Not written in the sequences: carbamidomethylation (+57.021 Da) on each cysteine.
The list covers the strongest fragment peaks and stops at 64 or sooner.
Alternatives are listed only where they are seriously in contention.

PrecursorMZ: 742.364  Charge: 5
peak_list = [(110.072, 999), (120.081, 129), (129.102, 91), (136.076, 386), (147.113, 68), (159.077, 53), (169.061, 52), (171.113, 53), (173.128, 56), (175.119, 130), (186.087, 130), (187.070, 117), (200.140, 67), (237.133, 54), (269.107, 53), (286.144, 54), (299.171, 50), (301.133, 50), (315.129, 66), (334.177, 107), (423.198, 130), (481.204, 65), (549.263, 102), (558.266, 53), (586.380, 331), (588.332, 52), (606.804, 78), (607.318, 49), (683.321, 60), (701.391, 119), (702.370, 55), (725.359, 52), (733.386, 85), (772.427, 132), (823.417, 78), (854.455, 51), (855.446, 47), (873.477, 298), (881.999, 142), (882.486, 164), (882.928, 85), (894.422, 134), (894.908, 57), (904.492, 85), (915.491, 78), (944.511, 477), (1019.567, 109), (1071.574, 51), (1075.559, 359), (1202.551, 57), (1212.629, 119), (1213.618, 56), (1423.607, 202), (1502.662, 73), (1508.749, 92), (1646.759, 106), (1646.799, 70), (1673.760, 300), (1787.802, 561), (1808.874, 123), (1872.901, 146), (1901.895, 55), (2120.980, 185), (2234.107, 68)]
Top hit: DAVHYGGWEHRDIHNIYGLYVHMATADGLIQR, 90%
Modifications: none
Theoretical neutral mass: 3706.7852 Da
Intensity explained: 60%
Bonds covered: 15 of 31
Precursor neutral mass: 3706.784 Da
Explained peaks:
imm(H)	110.072
imm(Y)	136.076
a2	159.077
b2-H2O	169.061
int AV	171.113
y1	175.119
b2	187.070
int VH	237.133
int HM	269.107
b3	286.144
int IYG	334.177
b4	423.198
y11++	606.804
y6	701.391
y7	772.427
y8	873.477
y9	944.511
y10	1075.559
y11	1212.629
b12	1423.607
b29++	1646.759
b14	1673.760
b15	1787.802
b18	2120.980

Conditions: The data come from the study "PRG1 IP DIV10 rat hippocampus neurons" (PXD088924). Species: Rattus norvegicus. Sample conditions: material: primary hippocampal neurons, immunoprecipitate; time: 10 days in vitro. The sample was digested using trypsin. The measurements were made on Q Exactive HF-X. Peaks come from MaxQuant's processed lists, in which most multiply charged fragments are given as 1+.